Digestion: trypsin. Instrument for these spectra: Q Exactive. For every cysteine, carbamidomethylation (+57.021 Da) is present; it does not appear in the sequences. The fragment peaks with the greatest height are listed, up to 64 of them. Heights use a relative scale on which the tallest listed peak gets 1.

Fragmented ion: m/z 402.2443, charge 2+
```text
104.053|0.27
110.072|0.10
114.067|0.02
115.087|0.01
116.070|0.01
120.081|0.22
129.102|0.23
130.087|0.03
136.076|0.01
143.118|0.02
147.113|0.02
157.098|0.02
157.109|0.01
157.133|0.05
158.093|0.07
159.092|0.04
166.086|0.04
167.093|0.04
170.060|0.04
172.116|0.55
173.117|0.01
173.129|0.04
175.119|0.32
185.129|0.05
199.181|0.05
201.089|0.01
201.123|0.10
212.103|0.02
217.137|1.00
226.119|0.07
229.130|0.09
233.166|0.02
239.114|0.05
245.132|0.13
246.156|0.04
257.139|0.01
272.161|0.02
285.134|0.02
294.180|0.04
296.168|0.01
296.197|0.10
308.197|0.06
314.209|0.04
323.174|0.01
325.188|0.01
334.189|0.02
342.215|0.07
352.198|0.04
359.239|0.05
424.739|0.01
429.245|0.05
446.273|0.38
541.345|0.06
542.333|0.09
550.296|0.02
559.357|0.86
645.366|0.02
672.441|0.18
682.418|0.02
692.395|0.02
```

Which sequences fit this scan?
MILSLAR 99%

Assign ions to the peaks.
| m/z | ion |
|---|---|
| 104.05 | immonium M |
| 157.11 | y1-H2O |
| 157.13 | internal-LA-CO |
| 158.09 | y1-NH3 |
| 173.13 | internal-LS-CO |
| 175.12 | y1 |
| 185.13 | internal-LA |
| 201.12 | internal-LS |
| 217.14 | a2 |
| 229.13 | y2-NH3 |
| 245.13 | b2 |
| 246.16 | y2 |
| 272.16 | internal-SLA |
| 296.20 | internal-ILS-H2O |
| 314.21 | internal-ILS |
| 342.22 | y3-NH3 |
| 359.24 | y3 |
| 429.25 | y4-NH3 |
| 446.27 | y4 |
| 541.35 | y5-H2O |
| 542.33 | y5-NH3 |
| 559.36 | y5 |
| 672.44 | y6 |

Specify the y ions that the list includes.
y1, y2, y3, y4, y5 and y6.

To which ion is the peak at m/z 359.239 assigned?
The ion at m/z 359.239 is y3, corresponding to the last 3 residues (LAR), charge 1+.

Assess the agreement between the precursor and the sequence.
The theoretical value, m/z 402.2440, yields a relative error of +0.7 ppm.